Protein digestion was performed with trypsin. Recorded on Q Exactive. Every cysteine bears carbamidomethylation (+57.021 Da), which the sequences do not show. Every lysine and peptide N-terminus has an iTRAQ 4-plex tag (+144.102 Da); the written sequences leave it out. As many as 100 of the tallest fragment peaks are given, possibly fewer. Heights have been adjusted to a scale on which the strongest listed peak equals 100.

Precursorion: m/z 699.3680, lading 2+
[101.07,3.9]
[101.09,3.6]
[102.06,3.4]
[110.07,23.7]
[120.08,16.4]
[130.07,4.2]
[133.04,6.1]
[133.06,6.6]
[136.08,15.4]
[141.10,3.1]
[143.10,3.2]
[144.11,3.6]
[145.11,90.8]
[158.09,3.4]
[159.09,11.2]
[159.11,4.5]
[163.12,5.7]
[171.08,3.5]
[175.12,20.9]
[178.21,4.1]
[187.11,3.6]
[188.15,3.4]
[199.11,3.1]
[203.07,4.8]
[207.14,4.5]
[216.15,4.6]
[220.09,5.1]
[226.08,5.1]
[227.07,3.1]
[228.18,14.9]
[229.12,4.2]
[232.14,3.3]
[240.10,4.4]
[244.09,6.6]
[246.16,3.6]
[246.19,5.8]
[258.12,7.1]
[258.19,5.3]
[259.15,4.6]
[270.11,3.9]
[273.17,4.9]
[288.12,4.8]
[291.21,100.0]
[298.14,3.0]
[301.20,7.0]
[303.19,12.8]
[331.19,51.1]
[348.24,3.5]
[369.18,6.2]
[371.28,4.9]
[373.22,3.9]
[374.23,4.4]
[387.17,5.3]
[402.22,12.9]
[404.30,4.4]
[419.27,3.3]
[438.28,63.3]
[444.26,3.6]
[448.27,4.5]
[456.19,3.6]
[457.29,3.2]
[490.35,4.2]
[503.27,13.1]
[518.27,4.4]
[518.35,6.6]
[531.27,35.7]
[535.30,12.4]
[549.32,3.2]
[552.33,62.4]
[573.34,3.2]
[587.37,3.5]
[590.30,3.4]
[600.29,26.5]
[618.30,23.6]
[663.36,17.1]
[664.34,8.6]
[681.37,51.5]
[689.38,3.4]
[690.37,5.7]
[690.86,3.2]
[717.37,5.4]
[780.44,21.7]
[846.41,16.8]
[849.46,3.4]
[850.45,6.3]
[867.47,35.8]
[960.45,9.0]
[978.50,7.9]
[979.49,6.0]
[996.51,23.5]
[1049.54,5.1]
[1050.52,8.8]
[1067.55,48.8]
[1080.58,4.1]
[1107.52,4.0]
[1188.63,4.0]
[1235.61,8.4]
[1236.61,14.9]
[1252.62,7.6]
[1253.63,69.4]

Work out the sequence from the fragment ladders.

With m/z 699.3680 and charge 2+, the precursor has a neutral mass of 1396.721 Da.

Reading the y ions from the C-terminus, with water plus a proton (19.018) as the start:
y1 291.21: +272.19 = K(+144.10)
y2 438.28: +147.07 = F
y3 552.33: +114.05 = N
y4 681.37: +129.04 = E
y5 780.44: +99.07 = V
y6 867.47: +87.03 = S
y7 996.51: +129.04 = E
y8 1067.55: +71.04 = A
From the last y ion to the intact peptide (MH+): 330.18 = W with the terminal +144.10

The b series is read from the N-terminus and starts from a proton (1.007):
b1 331.19: +330.18 = W with the terminal +144.10
b2 402.22: +71.03 = A
b3 531.27: +129.05 = E
b4 618.30: +87.03 = S
b5 717.37: +99.07 = V
b6 846.41: +129.04 = E
b7 960.45: +114.04 = N
b8 1107.52: +147.07 = F
Whole peptide (MH+, less water) minus the last b ion: 272.20 = K(+144.10)

WAESVENFK matches; calculated mass 1396.723 Da.

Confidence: 99%
Identified fragments: 291.21 is y(1); 145.11 is tag ion; 438.28 is y(2); 552.33 is y(3); 681.37 is y(4); 331.19 is b(1); 1067.55 is y(8); 867.47 is y(6); 531.27 is b(3); 600.29 is b(4)-H2O; 618.30 is b(4); 996.51 is y(7); 780.44 is y(5); 663.36 is y(4)-H2O; 846.41 is b(6); 120.08 is imm(F); 503.27 is a(3); 402.22 is b(2); 303.19 is a(1); 535.30 is y(3)-NH3; 159.09 is imm(W); 960.45 is b(7); 1050.52 is y(8)-NH3; 664.34 is y(4)-NH3; 978.50 is y(7)-H2O; 244.09 is internal-EN; 850.45 is y(6)-NH3; 979.49 is y(7)-NH3; 690.37 is parent-H2O²⁺; 717.37 is b(5); 1049.54 is y(8)-H2O; 226.08 is internal-EN-H2O; 288.12 is internal-AES; 159.11 is internal-SV-CO; 374.23 is a(2); 229.12 is internal-VE; 1107.52 is b(8); 270.11 is internal-AES-H2O; 187.11 is internal-SV; 590.30 is a(4); 849.46 is y(6)-H2O; 102.06 is imm(E); 689.38 is a(5); 690.86 is parent-NH3²⁺